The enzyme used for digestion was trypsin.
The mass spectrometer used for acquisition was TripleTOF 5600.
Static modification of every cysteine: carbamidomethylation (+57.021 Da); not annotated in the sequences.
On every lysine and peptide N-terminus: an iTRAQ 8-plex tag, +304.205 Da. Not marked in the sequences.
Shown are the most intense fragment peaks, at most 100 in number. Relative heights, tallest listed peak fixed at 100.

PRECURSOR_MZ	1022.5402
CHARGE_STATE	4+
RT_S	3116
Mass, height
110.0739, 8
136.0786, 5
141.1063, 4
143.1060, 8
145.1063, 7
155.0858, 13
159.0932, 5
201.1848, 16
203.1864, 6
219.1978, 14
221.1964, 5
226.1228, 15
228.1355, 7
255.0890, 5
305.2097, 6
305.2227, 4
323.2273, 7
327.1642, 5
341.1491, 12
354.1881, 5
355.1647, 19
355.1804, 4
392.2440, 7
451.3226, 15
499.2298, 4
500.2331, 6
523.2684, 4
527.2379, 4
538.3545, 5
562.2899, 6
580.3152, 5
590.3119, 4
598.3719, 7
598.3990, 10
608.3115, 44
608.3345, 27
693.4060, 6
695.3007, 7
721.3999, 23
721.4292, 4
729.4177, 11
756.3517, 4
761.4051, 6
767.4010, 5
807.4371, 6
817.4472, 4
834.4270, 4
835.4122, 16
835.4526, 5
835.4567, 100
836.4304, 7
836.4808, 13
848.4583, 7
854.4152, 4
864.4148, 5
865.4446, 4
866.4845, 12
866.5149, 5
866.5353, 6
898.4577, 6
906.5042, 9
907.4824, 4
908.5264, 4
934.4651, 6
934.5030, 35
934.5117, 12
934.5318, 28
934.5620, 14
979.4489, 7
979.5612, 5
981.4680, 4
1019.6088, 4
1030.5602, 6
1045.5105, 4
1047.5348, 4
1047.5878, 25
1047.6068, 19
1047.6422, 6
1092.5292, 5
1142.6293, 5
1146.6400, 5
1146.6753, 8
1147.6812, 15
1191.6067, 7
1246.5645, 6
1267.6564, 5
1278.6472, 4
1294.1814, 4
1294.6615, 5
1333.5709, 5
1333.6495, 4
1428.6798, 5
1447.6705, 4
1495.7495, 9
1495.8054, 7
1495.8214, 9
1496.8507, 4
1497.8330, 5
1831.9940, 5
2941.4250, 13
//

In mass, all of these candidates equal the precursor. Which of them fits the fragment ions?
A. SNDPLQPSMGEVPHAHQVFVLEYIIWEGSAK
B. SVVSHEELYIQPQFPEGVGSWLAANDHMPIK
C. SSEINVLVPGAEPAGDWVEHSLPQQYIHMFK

C: SSEINVLVPGAEPAGDWVEHSLPQQYIHMFK.

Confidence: 99%
Labelled peaks: 110.0739 [imm H], 136.0786 [imm Y], 159.0932 [imm W], 305.2097 [cleaved tag], 392.2440 [b(1)+], 451.3226 [y(1)+], 580.3152 [a(3)+], 590.3119 [b(3)-H2O+], 608.3115 [b(3)+], 693.4060 [a(4)+], 721.3999 [b(4)+], 729.4177 [y(3)+], 817.4472 [b(5)-H2O+], 835.4526 [b(5)+], 848.4583 [y(11)++], 866.4845 [y(4)+], 934.5117 [b(6)+], 979.5612 [y(5)+], 1030.5602 [b(7)-NH3+], 1047.6068 [b(7)+], 1142.6293 [y(6)+], 1146.6753 [b(8)+], 1294.1814 [y(19)++], 1495.8054 [y(9)+], 2941.4250 [y(23)+]